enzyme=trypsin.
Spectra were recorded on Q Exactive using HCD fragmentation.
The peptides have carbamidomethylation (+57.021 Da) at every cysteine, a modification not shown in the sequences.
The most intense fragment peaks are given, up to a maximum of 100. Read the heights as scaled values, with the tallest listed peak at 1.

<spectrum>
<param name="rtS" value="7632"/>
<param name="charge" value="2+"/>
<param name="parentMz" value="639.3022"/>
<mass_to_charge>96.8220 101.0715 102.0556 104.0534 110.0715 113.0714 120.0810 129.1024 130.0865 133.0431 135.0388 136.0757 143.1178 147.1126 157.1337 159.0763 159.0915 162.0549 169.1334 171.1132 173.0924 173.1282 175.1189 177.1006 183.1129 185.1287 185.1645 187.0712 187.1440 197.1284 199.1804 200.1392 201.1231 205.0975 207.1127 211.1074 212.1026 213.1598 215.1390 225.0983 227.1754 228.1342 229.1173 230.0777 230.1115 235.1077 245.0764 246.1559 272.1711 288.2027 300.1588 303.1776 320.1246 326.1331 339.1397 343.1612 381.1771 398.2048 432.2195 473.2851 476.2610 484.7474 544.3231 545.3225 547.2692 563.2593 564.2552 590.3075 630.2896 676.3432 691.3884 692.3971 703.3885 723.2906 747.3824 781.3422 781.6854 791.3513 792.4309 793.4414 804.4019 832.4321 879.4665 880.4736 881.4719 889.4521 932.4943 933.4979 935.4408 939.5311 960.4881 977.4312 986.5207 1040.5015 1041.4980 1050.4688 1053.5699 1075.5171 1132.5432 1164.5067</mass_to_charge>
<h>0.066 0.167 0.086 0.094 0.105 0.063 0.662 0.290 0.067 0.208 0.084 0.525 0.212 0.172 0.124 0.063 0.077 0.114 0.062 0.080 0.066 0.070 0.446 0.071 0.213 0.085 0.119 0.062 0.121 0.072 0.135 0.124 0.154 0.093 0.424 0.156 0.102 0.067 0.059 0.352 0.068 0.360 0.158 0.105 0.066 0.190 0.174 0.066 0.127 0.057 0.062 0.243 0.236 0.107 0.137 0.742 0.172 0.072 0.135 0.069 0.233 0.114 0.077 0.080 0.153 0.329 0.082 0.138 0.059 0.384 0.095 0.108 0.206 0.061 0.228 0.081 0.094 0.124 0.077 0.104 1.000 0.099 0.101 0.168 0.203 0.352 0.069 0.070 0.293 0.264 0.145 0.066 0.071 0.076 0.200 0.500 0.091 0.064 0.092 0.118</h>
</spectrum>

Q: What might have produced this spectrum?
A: LNDMGALMEQR, probability 99%

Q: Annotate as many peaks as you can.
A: 101.0715 [immonium Q], 102.0556 [immonium E], 104.0534 [immonium M], 175.1189 [y1], 200.1392 [a2], 211.1074 [b2-NH3], 228.1342 [b2], 303.1776 [y2], 326.1331 [b3-NH3], 343.1612 [b3], 432.2195 [y3], 563.2593 [y4], 676.3432 [y5], 747.3824 [y6], 804.4019 [y7], 935.4408 [y8], 1050.4688 [y9], 1164.5067 [y10]

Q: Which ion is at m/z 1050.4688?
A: m/z 1050.4688 is y9: the last 9 residues (DMGALMEQR), charge 1+.

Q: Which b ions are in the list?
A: b2 and b3.

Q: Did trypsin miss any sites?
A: The peptide contains none.